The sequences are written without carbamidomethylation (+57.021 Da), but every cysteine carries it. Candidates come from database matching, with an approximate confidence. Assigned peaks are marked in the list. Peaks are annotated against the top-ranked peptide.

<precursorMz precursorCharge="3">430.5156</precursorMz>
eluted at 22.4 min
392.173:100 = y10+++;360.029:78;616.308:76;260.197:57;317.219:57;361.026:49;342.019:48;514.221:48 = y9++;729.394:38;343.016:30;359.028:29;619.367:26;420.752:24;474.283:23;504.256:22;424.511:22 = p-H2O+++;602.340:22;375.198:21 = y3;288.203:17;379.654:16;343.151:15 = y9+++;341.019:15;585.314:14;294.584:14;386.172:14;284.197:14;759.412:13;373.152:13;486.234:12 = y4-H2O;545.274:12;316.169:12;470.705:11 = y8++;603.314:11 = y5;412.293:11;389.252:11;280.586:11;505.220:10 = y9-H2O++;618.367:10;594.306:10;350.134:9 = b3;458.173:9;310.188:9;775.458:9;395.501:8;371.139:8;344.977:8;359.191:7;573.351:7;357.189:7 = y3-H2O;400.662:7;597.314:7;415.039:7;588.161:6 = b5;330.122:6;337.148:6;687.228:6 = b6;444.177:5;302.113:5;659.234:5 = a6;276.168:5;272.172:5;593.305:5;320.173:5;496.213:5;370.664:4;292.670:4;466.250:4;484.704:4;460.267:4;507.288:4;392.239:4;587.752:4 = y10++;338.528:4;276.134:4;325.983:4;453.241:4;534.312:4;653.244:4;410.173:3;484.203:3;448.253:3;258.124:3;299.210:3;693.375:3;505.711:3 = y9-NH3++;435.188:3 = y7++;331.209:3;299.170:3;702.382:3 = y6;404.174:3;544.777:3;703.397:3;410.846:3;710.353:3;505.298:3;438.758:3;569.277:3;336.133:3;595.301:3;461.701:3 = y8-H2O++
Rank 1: DFSAEVVEEAR plus a calcium ion in place of two protons (+37.947 Da), site not determined
Confidence: 0.40
Neutral mass: 1288.525 Da

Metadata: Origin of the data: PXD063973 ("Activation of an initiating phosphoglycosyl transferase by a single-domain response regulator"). The sample was sourced from Myxococcus xanthus DK 1622. Recorded for this sample: strain: DK1622 background; material: cells. Peptides were generated by digestion with trypsin. Fragment spectra were generated by HCD and measured on Orbitrap Exploris 480.